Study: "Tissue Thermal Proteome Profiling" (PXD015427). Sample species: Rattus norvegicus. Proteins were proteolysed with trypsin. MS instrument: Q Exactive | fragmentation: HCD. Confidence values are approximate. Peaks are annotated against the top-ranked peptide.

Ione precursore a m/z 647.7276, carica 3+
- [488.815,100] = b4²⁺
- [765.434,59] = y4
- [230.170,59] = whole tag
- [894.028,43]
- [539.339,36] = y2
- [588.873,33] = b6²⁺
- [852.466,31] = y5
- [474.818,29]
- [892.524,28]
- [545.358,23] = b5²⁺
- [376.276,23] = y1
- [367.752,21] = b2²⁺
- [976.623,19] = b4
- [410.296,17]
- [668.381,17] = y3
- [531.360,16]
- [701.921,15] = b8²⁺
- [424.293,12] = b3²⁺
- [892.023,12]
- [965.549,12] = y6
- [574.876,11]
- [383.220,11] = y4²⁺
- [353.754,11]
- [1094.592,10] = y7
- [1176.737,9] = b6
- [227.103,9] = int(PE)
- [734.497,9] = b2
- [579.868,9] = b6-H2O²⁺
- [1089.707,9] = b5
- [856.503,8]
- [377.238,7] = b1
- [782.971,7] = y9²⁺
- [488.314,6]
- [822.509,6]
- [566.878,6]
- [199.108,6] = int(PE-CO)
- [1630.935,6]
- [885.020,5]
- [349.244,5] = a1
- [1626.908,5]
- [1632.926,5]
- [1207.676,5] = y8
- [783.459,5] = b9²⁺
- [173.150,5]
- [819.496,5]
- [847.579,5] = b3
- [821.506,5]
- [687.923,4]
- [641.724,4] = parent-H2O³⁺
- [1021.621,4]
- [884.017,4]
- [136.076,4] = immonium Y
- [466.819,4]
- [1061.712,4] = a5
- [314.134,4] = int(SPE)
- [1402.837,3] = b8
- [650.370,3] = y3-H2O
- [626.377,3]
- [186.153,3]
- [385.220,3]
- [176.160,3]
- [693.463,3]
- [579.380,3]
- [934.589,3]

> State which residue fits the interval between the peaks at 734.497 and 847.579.
The peaks are 113.082 apart, matching leucine or isoleucine (L/I) with residue mass 113.084.

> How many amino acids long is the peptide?
10 amino acid residues.

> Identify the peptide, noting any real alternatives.
[+229.1629]-FK[+229.1629]IEISPEYK[+229.1629] [0.99]

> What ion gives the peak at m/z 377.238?
m/z 377.238: b1, the first residue (F), charge 1+.

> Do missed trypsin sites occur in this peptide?
1: after K2.

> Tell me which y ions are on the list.
y1, y2, y3, y4, y5, y6, y7, y8 and y9.

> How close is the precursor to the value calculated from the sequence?
The m/z calculates to 647.7270, so the error is +0.9 ppm.